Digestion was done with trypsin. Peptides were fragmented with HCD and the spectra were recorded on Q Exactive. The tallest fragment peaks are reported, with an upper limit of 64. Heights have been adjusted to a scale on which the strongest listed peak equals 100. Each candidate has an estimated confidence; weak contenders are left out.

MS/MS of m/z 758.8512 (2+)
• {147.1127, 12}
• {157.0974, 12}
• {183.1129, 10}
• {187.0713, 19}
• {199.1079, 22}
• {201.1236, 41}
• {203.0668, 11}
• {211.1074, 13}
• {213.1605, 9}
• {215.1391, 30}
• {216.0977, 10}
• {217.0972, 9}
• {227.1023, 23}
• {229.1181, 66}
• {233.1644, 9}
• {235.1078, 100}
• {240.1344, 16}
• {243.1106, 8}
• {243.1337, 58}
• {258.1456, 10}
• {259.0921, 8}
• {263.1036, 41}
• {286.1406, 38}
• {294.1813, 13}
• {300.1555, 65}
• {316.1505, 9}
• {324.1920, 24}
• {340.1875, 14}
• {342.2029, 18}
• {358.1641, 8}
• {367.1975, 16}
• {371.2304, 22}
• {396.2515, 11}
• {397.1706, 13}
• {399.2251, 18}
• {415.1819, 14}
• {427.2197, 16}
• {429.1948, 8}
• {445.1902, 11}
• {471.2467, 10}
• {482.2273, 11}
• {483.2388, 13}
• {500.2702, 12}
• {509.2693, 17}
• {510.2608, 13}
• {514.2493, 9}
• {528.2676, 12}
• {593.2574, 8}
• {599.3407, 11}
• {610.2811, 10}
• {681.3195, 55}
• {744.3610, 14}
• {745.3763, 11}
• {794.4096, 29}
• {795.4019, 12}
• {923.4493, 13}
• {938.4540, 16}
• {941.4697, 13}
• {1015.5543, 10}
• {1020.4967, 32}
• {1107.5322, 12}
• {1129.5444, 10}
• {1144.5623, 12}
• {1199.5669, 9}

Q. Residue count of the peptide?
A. Its length is 13 residues.

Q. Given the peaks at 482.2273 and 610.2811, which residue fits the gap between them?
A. Here the gap is 128.0538, a match for glutamine (Q) with its residue mass of 128.0586.

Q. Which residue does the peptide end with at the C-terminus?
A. Lysine (K)

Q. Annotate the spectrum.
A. {"a2": 235.11, "y6": 681.32, "b2": 263.10, "y9": 1020.50, "y7": 794.41, "int(SPEL)": 427.22, "y3": 367.20, "int(PEL)": 340.19, "y8": 923.45, "y1": 147.11, "y10": 1107.53, "y4": 482.23, "y5": 610.28, "y5-17": 593.26}

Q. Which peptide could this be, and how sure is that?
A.
  DFFSPELAQDGYK, 99%

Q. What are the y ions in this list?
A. y1, y3, y4, y5, y6, y7, y8, y9 and y10.